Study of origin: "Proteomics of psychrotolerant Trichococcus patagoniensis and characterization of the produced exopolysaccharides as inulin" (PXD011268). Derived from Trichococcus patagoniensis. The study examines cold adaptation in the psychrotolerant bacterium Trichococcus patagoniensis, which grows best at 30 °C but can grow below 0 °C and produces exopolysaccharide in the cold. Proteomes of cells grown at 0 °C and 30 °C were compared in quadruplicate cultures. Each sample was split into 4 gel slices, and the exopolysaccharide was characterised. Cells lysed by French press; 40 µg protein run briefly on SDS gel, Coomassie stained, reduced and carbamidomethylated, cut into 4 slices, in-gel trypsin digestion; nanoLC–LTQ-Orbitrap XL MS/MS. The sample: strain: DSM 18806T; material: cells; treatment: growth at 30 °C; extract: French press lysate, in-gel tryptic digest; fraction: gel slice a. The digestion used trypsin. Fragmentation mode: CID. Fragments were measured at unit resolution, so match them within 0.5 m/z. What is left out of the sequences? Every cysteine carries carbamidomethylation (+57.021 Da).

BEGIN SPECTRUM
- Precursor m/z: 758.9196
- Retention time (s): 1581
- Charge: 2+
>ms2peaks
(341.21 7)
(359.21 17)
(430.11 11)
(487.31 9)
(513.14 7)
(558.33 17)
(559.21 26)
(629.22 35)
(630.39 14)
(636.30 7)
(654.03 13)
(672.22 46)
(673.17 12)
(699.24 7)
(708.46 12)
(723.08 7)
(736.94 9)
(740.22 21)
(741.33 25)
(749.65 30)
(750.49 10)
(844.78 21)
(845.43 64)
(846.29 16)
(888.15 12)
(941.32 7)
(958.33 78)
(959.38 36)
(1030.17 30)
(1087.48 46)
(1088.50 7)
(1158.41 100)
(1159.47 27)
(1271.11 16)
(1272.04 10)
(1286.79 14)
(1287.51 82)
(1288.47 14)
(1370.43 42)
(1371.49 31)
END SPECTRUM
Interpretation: TKEAELSEAAQLVK (firm, 99%)
Molecular formula: C65H113N17O24
Calculated mass: 1515.8144 Da
Precursor mass error: +6.7 ppm
Explained intensity: 83%
Bonds covered: 11 of 13
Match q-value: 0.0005
From protein: Alanine--tRNA ligase (alaS, A0A2T5IR94)
Position in protein: 714-727
Measured neutral mass: 1515.825 Da
Order taken from the database: E3-A4, S7-E8
Ion assignments: 359.21 -> y3, 430.11 -> b4, 487.31 -> y4, 558.33 -> y5, 559.21 -> b5, 629.22 -> y6, 630.39 -> y6 13C, 636.30 -> b12 2+, 654.03 -> b6-H2O, 672.22 -> b6, 673.17 -> b6 13C, 699.24 -> y13-H2O 2+, 708.46 -> y13 2+, 740.22 -> y7-H2O, 741.33 -> b7-H2O or y7-NH3, 749.65 -> p-H2O 2+, 845.43 -> y8, 846.29 -> y8 13C, 888.15 -> b8, 958.33 -> y9, 1030.17 -> b10, 1087.48 -> y10, 1088.50 -> y10 13C, 1158.41 -> y11 or b11, 1287.51 -> y12, 1288.47 -> y12 13C, 1370.43 -> b13, 1371.49 -> b13 13C